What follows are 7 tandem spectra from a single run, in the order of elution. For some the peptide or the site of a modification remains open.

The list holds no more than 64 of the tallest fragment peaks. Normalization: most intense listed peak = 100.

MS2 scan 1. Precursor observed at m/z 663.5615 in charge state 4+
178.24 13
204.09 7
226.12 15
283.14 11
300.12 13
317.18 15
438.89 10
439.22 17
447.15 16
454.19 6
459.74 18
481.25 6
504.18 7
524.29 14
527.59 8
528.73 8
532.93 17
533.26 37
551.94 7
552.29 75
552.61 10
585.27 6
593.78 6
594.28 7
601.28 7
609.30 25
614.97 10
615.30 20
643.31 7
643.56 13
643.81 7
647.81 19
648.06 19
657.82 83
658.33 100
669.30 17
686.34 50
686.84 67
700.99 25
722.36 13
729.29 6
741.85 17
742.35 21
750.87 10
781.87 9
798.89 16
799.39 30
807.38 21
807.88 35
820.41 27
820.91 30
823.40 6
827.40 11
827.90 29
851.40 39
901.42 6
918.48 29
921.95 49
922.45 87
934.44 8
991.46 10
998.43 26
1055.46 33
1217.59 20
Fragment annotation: {"283.14": "int. GPQ", "300.12": "int. P[+15.9949]GE", "317.18": "y3", "438.89": "y13 3+", "447.15": "int. P[+15.9949]GEM[+15.9949]", "459.74": "y9 2+", "481.25": "b5", "504.18": "int. P[+15.9949]GEM[+15.9949]G", "524.29": "a6", "532.93": "y16 3+", "551.94": "y17 3+", "552.29": "b6", "609.30": "y12 2+", "657.82": "y13 2+", "658.33": "y13 2+ M+1", "669.30": "b14 2+", "686.34": "y14 2+", "686.84": "y14 2+ M+1", "722.36": "b8", "741.85": "y15-NH3 2+", "742.35": "y15-NH3 2+ M+1", "798.89": "y16 2+", "799.39": "y16 2+ M+1", "823.40": "a9", "827.40": "y17 2+", "851.40": "b9", "918.48": "y9", "934.44": "b10-CH4SO", "991.46": "b11-CH4SO", "998.43": "b10", "1055.46": "b11", "1217.59": "y12"}
First choice: RGPP[+15.9949]GAP[+15.9949]GEM[+15.9949]GPQGPP[+15.9949]GEP[+15.9949]GFRGAP[+15.9949]GK [35%]; alternatively something else [65%]

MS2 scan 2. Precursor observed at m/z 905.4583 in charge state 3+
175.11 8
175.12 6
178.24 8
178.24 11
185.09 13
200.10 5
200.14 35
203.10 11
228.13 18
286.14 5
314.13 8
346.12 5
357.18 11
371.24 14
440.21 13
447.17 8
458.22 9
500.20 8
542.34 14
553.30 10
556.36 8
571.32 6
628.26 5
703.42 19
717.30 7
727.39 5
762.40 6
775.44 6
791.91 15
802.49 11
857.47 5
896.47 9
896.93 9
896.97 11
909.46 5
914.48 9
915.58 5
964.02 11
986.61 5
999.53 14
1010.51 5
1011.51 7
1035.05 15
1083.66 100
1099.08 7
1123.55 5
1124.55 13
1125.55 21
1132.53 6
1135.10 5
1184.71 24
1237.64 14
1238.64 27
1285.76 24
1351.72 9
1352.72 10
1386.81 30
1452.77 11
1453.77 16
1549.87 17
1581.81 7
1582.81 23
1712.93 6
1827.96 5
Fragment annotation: {"175.11": "a2", "175.12": "y1", "185.09": "b2-H2O", "200.10": "int. AQ", "203.10": "b2", "286.14": "int. AVD", "314.13": "b3-H2O", "346.12": "int. TED", "357.18": "int. AAVD", "371.24": "y3", "447.17": "b4", "500.20": "b5-H2O", "542.34": "y10 2+", "556.36": "y5", "628.26": "b6-H2O", "703.42": "y6", "717.30": "b7", "775.44": "y14 2+", "802.49": "y7", "914.48": "y16 2+", "915.58": "y8", "964.02": "y17 2+", "986.61": "y9", "999.53": "y18 2+", "1035.05": "y19 2+", "1083.66": "y10", "1099.08": "y20 2+", "1184.71": "y11", "1285.76": "y12", "1386.81": "y13", "1549.87": "y14", "1712.93": "y15", "1827.96": "y16"}
First choice: TTEDAQAAVDYYTTTPALVFGKPVR [99%]
Protein: Matrin-3 (MATR3, P43243)
Location: 443-467
Order not fixed by the main ion series: E3-D4, G21-K22, P23-V24

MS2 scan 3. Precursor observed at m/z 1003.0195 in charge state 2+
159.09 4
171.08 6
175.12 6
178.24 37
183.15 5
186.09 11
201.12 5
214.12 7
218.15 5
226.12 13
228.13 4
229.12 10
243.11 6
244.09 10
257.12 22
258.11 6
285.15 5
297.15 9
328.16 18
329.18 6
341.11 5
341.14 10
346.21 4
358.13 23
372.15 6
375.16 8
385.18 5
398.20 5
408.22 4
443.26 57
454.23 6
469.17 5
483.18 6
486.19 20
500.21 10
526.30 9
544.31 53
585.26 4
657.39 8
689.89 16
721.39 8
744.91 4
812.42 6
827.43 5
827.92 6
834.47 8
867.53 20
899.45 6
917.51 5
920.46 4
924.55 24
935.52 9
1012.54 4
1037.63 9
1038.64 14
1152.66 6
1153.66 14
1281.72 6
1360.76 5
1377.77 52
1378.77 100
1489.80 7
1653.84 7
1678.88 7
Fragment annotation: {"186.09": "int. NA", "201.12": "y2-NH3", "218.15": "y2", "226.12": "int. QP", "229.12": "int. DL", "243.11": "int. NAG", "244.09": "int. DQ", "257.12": "b2", "297.15": "int. PQA", "328.16": "b3", "329.18": "y3-NH3", "341.14": "int. DQP", "346.21": "y3", "358.13": "int. NAGD", "372.15": "int. AGDQ", "385.18": "b4", "398.20": "int. TPQA", "443.26": "y4", "454.23": "int. PGADL", "483.18": "b5-NH3", "500.21": "b5", "526.30": "y5-H2O", "544.31": "y5", "657.39": "y6", "867.53": "y8", "924.55": "y9", "1037.63": "y10", "1152.66": "y11", "1377.77": "y14"}
First choice: [+43.0058]-VNAGDQPGADLGPLITPQAK [85%]; alternatively something else [15%]
Protein: Methylmalonate-semialdehyde/malonate-semialdehyde dehydrogenase [acylating], mitochondrial (ALDH6A1, Q02252)
Location: 345-364
Order not fixed by the main ion series: V1-N2, P7-A9, P13-L14, A19-K20

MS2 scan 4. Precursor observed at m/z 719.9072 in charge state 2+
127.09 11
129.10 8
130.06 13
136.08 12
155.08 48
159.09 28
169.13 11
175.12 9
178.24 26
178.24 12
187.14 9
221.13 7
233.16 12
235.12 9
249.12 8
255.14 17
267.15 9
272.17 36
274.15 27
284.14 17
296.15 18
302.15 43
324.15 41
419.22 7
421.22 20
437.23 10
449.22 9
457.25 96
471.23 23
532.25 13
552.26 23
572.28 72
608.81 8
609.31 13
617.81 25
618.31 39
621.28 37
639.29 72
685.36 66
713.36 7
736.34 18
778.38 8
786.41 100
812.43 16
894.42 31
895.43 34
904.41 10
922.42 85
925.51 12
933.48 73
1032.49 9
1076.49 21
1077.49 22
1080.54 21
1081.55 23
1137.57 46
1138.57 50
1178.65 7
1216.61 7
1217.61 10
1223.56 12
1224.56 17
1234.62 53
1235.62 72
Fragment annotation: {"233.16": "a2", "471.23": "y4", "713.36": "y6", "812.43": "y7", "925.51": "y8", "1178.65": "y11"}
First choice: FLGPVIVEIPHFA [85%]; alternatively something else [15%]
Protein: Ankyrin-2 (ANK2, Q01484)
Location: 1073-1085
Order not fixed by the main ion series: F1-L2, G3-V5, E8-I9, P10-A13

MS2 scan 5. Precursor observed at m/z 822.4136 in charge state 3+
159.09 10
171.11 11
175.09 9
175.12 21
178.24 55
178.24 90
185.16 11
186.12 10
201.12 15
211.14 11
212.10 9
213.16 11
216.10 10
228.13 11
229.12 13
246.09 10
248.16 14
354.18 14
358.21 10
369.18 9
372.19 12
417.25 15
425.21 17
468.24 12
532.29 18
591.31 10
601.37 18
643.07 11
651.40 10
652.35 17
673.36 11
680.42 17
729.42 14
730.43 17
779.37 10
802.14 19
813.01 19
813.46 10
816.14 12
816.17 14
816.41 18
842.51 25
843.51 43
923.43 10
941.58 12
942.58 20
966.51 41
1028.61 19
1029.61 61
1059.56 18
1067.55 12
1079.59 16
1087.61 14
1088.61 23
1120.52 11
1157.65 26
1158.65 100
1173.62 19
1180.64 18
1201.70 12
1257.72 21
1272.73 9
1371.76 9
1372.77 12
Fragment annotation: {"652.35": "y6", "816.41": "prec-H2O 3+", "923.43": "b7", "966.51": "y9", "1079.59": "y10", "1120.52": "b10-H2O", "1180.64": "y11"}
First choice: [+43.0058]-LQPHEFQGGTFTISNLGMFGIK [25%]; alternatively something else [75%]

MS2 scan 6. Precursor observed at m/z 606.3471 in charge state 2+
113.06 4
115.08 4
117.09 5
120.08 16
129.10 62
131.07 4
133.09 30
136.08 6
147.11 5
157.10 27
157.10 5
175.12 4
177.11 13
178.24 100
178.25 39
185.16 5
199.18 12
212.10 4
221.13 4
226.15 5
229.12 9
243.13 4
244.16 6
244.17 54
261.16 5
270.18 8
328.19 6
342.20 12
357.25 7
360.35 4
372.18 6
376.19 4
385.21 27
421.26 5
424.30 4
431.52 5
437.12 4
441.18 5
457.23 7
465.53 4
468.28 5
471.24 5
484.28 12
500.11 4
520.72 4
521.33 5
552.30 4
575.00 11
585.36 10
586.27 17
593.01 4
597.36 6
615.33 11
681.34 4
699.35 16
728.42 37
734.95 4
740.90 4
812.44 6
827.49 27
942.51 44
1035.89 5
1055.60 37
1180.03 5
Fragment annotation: {"129.10": "a1", "147.11": "y1", "157.10": "b1", "226.15": "y2-H2O", "229.12": "int. LD", "243.13": "int. LE", "244.17": "y2", "270.18": "b2", "328.19": "int. LDV", "342.20": "int. VLE", "357.25": "y3", "372.18": "int. LEE", "385.21": "b3", "457.23": "int. DVLE", "468.28": "y4-H2O", "471.24": "int. VLEE", "484.28": "b4", "597.36": "b5", "615.33": "y5", "728.42": "y6", "827.49": "y7", "942.51": "y8", "1055.60": "y9"}
First choice: [+43.0058]-ILDVLEEIPK [90%]
Protein: NADH dehydrogenase [ubiquinone] 1 alpha subcomplex subunit 5 (NDUFA5, Q16718)
Location: 31-40
Order not fixed by the main ion series: none

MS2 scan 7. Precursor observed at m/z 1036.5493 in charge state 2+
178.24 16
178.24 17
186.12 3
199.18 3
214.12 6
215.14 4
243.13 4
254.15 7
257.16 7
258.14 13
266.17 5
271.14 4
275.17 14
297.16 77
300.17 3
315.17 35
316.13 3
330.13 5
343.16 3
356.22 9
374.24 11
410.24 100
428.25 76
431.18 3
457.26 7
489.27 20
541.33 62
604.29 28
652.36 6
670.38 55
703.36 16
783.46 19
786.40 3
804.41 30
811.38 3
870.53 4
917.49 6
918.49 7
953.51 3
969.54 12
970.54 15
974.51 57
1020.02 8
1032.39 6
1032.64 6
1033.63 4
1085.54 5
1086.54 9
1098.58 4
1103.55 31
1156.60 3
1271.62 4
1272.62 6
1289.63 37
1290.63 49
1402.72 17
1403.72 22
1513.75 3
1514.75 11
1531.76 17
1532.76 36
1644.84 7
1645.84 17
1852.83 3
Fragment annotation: {"186.12": "a2", "214.12": "b2", "215.14": "int. LT", "243.13": "int. IE", "257.16": "y2-H2O", "258.14": "y2-NH3", "275.17": "y2", "297.16": "b3-H2O", "300.17": "int. LW", "315.17": "b3", "316.13": "int. WE", "330.13": "int. VDD", "343.16": "int. DVQ", "356.22": "int. LIE", "374.24": "y3", "410.24": "b4-H2O", "428.25": "b4", "431.18": "int. TVDD", "457.26": "int. TLIE", "489.27": "y4", "541.33": "b5", "604.29": "y5", "652.36": "b6-H2O", "670.38": "b6", "703.36": "y6", "783.46": "b7", "786.40": "y7-H2O", "804.41": "y7", "917.49": "y8", "969.54": "b8", "974.51": "y9", "1085.54": "y10-H2O", "1098.58": "b9", "1103.55": "y10", "1271.62": "y11-H2O", "1289.63": "y11", "1290.63": "y11 M+1", "1402.72": "y12", "1403.72": "y12 M+1", "1513.75": "y13-H2O", "1514.75": "y13-NH3", "1531.76": "y13", "1644.84": "y14"}
First choice: [+43.0058]-GLTLIELWEGLTVDDVQK [90%]
Protein: Succinyl-CoA:3-ketoacid coenzyme A transferase 1, mitochondrial (OXCT1, P55809)
Location: 483-500
Order not fixed by the main ion series: G1-L2, Q17-K18

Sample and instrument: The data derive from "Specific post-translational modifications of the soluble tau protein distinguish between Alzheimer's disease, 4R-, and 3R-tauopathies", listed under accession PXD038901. The sample was prepared from Homo sapiens. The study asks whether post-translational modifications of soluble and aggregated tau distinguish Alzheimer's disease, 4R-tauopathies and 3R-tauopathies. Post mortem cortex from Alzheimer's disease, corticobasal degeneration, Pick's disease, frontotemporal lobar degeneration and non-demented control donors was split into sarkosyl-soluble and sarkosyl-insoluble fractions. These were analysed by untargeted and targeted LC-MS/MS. Recorded for this sample: material: post mortem brain cortex. Peptides were generated by digestion with trypsin. Instrument: Orbitrap Fusion Lumos, HCD.